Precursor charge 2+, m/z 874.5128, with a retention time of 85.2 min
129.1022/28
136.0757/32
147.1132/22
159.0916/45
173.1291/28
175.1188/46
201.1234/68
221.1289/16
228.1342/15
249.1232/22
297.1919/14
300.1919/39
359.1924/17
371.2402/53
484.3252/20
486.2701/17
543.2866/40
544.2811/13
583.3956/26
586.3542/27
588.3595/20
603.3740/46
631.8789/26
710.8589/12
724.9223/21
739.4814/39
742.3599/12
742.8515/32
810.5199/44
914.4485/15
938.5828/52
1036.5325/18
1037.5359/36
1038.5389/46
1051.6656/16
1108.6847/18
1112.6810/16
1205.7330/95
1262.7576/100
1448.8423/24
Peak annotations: 1262.7576 y(13); 1205.7330 y(12); 201.1234 b(2); 371.2402 y(3); 938.5828 y(9); 175.1188 y(1); 603.3740 y(12) 2+; 159.0916 imm(W); 810.5199 y(8); 543.2866 b(5); 739.4814 y(7); 300.1919 b(3); 173.1291 a(2); 583.3956 y(5); 631.8789 y(13) 2+; 1448.8423 y(14); 724.9223 y(14) 2+; 484.3252 y(4); 1108.6847 y(11); 486.2701 b(4); 1051.6656 y(10); 228.1342 internal-AGV
Best hit: SLVWGPGLQAGVVLPVR
Match confidence: 99%
Lower-ranked matches: none in contention
Modified residues: none; Formula: C82H134N22O20; Bond coverage: 13 of 16; From protein: Protein O-glucosyltransferase 3 (POGLUT3, A0AAA9S5U9); Measured neutral mass: 1747.011 Da; Order not shown by the fragments: S1-L2, G11-V12, P15-V16

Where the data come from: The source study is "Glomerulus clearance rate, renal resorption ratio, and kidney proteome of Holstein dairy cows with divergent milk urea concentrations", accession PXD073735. The sample derives from Bos taurus. Sample details: strain: German Holstein; material: kidney cortex and medulla; medium: total mixed ration, 15% crude protein. Digested with trypsin. Measured on Q Exactive HF.